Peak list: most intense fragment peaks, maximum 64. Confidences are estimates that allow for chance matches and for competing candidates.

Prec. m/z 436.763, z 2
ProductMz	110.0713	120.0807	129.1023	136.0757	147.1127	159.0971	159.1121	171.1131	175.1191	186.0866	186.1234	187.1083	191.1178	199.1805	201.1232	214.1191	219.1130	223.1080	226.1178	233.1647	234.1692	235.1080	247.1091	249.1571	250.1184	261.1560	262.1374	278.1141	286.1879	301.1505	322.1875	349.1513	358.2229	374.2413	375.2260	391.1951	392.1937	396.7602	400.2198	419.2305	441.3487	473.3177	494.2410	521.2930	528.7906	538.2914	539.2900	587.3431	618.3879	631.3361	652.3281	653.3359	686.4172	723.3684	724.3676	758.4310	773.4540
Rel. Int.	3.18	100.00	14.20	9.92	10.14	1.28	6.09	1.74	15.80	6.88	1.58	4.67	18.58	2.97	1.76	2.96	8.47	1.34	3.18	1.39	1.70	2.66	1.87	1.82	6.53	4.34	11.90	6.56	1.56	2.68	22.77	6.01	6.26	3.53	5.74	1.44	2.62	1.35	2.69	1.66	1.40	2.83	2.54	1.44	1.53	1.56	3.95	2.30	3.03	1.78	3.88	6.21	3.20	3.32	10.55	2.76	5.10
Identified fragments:
m/z 147.11: y1+
m/z 261.16: y2+
m/z 374.24: y3+
m/z 686.42: y6+
m/z 773.45: y7+
m/z 187.11: b2+
m/z 400.22: b4+
m/z 129.10: y1-H2O+
m/z 159.11: a2+
Top candidate: VSVNVLNK
Probability: 0.90
PTMs: none
Molecular formula: C38H69N11O12
Backbone bonds with an ion: 6 of 7
Source protein: SID1 transmembrane family member 2 (SIDT2, Q8NBJ9)
Protein positions: 67-74
Organism: Homo sapiens

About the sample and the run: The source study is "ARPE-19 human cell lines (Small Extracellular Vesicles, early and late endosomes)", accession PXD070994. This one is from Homo sapiens. The sample: strain: ARPE-19; material: late endosomes; genotype: wild type. The proteins underwent trypsin digestion. Run on Q Exactive HF.